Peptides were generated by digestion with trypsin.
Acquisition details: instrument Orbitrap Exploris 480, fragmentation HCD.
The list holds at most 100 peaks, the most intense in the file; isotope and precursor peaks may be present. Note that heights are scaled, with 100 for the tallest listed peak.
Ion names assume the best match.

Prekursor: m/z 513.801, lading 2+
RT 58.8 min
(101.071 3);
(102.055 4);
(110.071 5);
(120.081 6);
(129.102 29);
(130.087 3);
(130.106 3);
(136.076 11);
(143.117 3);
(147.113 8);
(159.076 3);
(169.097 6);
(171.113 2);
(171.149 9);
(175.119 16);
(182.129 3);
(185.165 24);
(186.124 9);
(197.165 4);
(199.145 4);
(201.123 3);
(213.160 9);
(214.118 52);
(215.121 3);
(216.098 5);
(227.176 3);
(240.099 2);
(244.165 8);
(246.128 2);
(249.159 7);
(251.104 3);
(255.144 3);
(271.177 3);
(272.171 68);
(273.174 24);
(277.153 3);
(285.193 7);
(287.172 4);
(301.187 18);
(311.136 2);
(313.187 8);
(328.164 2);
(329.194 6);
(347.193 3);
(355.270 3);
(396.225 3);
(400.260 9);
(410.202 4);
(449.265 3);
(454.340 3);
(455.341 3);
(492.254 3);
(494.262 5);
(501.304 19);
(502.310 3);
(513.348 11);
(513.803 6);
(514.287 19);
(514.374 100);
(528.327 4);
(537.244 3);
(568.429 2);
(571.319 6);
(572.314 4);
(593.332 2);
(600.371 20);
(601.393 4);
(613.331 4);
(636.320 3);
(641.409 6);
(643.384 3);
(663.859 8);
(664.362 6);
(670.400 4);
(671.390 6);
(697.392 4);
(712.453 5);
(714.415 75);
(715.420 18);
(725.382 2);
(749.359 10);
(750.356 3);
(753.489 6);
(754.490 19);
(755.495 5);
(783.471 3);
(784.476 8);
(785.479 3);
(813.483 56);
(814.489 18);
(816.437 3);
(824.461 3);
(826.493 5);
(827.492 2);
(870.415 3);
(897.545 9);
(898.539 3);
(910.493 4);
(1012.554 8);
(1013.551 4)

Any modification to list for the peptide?
No modifications to list.

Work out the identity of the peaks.
147.113 → y1 +K
244.165 → y2 +P
301.187 → y3 +G
400.260 → y4 +V
501.304 → y5 +T
600.371 → y6 +V
714.415 → y7 +N
813.483 → y8 +V
214.118 → b3 +GGV
313.187 → b4 +V
129.102 → y1-H2O
130.087 → y1-NH3
697.392 → y7-NH3
410.202 → b5-NH3
186.124 → a3
285.193 → a4
513.803 → precursor^2
130.106 → y1-H2O iso1
215.121 → b3 iso1
502.310 → y5 iso1
715.420 → y7 iso1
814.489 → y8 iso1

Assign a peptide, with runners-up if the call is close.
GGVVNVTVGPK
Confidence in the match: almost certain, 99%
Could also be: nothing close
Likely interfering peptide: KLIVIADPR/2 at m/z 512.83, with y1 175.119, y2 272.171, b3 355.270, b4 454.340, y5 571.319, b7 753.489, y7 783.471